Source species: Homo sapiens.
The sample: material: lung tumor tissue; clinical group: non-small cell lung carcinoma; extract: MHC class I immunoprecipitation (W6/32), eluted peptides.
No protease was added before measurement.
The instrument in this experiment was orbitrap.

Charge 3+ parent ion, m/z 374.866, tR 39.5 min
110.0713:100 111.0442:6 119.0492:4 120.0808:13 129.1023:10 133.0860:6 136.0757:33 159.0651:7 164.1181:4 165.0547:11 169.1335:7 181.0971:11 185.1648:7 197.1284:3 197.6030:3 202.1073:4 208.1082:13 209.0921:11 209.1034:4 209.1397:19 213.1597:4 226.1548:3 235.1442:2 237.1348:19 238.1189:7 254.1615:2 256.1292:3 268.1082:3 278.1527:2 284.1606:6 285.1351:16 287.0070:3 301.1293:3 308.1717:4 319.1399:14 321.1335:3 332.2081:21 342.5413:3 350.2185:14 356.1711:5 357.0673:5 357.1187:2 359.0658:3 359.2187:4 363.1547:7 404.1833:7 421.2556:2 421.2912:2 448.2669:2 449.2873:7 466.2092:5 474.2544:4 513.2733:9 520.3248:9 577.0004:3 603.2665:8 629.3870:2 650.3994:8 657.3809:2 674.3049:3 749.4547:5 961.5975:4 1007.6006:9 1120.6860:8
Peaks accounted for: 319.1399 -> y2 +HY, 466.2092 -> y3 +F, 603.2665 -> y4 +H, 674.3049 -> y5 +A, 237.1348 -> b2 +HV, 350.2185 -> b3 +L, 449.2873 -> b4 +V, 520.3248 -> b5 +A, 657.3809 -> b6 +H, 301.1293 -> y2-H2O, 332.2081 -> b3-H2O, 209.1397 -> a2, 421.2912 -> a4, 629.3870 -> a6, 185.1648 -> int. VL-CO, 209.1034 -> int. AH, 213.1597 -> int. VL, 285.1351 -> int. HF, 308.1717 -> int. VAH, 356.1711 -> int. AHF, 421.2556 -> int. LVAH, 110.0713 -> Imm-H, 120.0808 -> Imm-F, 136.0757 -> Imm-Y
Rank 1: HVLVAHFHY (confidence 0.99)
Modifications: none
Elemental formula: C55H75N15O11
Monoisotopic mass: 1121.5770 Da
Intensity explained: 59%
Species: Homo sapiens
Neutral mass: 1121.576 Da